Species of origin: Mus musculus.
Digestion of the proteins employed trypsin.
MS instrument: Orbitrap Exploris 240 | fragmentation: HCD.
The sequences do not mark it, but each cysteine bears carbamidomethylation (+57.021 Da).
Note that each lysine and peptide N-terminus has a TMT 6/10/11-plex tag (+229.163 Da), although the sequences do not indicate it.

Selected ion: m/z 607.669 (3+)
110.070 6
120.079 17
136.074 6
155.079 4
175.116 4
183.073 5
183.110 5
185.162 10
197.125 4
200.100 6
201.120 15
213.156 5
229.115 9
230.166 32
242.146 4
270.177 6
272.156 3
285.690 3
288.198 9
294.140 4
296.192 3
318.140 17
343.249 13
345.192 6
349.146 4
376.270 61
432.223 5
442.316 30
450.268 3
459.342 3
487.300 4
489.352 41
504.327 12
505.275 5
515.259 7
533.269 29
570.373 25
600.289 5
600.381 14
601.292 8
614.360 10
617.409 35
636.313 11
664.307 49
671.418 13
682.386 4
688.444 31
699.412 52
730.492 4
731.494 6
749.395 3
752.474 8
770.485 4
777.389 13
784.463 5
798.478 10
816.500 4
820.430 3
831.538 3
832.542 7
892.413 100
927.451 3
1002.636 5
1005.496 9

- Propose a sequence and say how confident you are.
  DSTMLDLQAQLK (prob. 0.99)

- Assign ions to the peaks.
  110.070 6 unknown
120.079 17 unknown
136.074 6 unknown
155.079 4 unknown
175.116 4 unknown
183.073 5 unknown
183.110 5 unknown
185.162 10 unknown
197.125 4 unknown
200.100 6 internal-QA
201.120 15 internal-LD-CO
213.156 5 unknown
229.115 9 internal-LD
230.166 32 intact tag
242.146 4 internal-LQ
270.177 6 unknown
272.156 3 unknown
285.690 3 unknown
288.198 9 unknown
294.140 4 unknown
296.192 3 unknown
318.140 17 unknown
343.249 13 unknown
345.192 6 b1
349.146 4 unknown
376.270 61 y1
432.223 5 b2
442.316 30 unknown
450.268 3 unknown
459.342 3 unknown
487.300 4 unknown
489.352 41 y2
504.327 12 unknown
505.275 5 a3
515.259 7 b3-H2O
533.269 29 b3
570.373 25 unknown
600.289 5 unknown
600.381 14 y3-NH3
601.292 8 unknown
614.360 10 unknown
617.409 35 y3
636.313 11 a4
664.307 49 b4
671.418 13 y4-NH3
682.386 4 unknown
688.444 31 y4
699.412 52 unknown
730.492 4 unknown
731.494 6 unknown
749.395 3 a5
752.474 8 unknown
770.485 4 unknown
777.389 13 b5
784.463 5 unknown
798.478 10 unknown
816.500 4 y5
820.430 3 unknown
831.538 3 unknown
832.542 7 unknown
892.413 100 b6
927.451 3 unknown
1002.636 5 unknown
1005.496 9 b7

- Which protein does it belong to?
  ERC protein 2 (Erc2, Q6PH08), residues 144 to 155.